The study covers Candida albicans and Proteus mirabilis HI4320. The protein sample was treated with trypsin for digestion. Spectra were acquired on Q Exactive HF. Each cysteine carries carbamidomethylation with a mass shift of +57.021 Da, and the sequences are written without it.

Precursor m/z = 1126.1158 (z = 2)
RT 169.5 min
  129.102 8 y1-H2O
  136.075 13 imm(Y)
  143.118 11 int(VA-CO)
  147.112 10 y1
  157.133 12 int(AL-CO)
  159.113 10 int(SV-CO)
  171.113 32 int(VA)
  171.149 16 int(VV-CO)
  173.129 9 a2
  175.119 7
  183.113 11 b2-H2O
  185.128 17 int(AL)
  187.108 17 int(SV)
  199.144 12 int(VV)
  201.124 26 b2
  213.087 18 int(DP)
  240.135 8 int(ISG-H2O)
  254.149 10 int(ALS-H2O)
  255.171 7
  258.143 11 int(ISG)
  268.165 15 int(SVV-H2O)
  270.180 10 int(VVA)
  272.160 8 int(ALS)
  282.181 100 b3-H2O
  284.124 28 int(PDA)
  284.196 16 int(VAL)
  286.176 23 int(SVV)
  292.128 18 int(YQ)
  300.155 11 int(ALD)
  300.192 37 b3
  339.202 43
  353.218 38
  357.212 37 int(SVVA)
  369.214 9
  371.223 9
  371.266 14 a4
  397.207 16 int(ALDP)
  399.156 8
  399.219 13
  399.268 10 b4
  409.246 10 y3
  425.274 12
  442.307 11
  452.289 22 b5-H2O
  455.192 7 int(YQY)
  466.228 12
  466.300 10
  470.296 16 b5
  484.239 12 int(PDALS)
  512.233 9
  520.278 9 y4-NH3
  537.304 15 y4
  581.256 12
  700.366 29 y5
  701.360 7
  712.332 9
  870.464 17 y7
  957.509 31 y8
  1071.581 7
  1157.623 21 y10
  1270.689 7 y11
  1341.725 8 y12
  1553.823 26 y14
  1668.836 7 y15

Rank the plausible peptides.
LSVVALDPDALSISGLYQYVK
Confidence in the match: almost certain, 99%
Competing matches: none in contention

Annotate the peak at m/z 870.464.
m/z 870.464 is y7: the last 7 residues (GLYQYVK), charge 1+.

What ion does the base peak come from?
The signal at m/z 282.181 corresponds to b3-H2O, namely the first 3 residues (LSV), charge 1+ after loss of water.

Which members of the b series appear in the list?
b2, b3, b4 and b5.